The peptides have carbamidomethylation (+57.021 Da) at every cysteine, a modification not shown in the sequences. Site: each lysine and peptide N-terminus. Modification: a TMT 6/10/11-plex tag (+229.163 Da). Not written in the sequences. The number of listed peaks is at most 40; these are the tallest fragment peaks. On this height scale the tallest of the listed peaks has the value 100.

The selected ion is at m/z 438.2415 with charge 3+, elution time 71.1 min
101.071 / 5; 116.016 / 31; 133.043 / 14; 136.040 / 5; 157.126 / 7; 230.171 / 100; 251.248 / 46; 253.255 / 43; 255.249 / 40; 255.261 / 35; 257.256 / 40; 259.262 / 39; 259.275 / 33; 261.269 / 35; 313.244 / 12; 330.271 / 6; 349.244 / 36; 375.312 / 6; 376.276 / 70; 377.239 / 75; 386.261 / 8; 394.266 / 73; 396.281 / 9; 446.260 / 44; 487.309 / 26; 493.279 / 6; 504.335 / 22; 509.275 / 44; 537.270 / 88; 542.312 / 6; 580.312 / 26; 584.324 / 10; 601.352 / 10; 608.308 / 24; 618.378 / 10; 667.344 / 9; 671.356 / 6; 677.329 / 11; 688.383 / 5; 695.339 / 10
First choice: FCASNQK (99%)
Precursor error: +1.2 ppm
Share of listed intensity explained: 52%
Bonds covered: 6 of 6
Source protein: Vitellogenin domain-containing protein (MGAL_10B076141, A0A8B6HLJ4)
Taxon: Mytilus galloprovincialis
Observed mass: 1311.703 Da
Order taken from the database: none
Fragment matches:
376.276 y1
504.335 y2
618.378 y3
377.239 b1
537.270 b2
608.308 b3
695.339 b4
487.309 y2-NH3
601.352 y3-NH3
688.383 y4-NH3
677.329 b4-H2O
349.244 a1
509.275 a2
580.312 a3
667.344 a4
101.071 immonium Q
133.043 immonium C(cam)
230.171 whole tag

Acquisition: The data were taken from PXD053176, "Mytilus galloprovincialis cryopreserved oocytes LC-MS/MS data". The sample analysed here came from Mytilus galloprovincialis. Protein extraction, acetone precipitation, TCEP reduction, iodoacetamide alkylation, trypsin digestion, TMT10plex labelling, multiplexing and pre-fractionation into 8 fractions; LC-ESI-MS/MS on an LTQ Orbitrap Elite. Sample conditions: material: oocytes; multiplexed conditions: seawater control, DMSO 1.5 M, ethylene glycol 1.5 M, each cryoprotectant with flash freezing or monitored slow freezing; fraction: 6. Protease: trypsin. Analysis was carried out on LTQ Orbitrap Elite.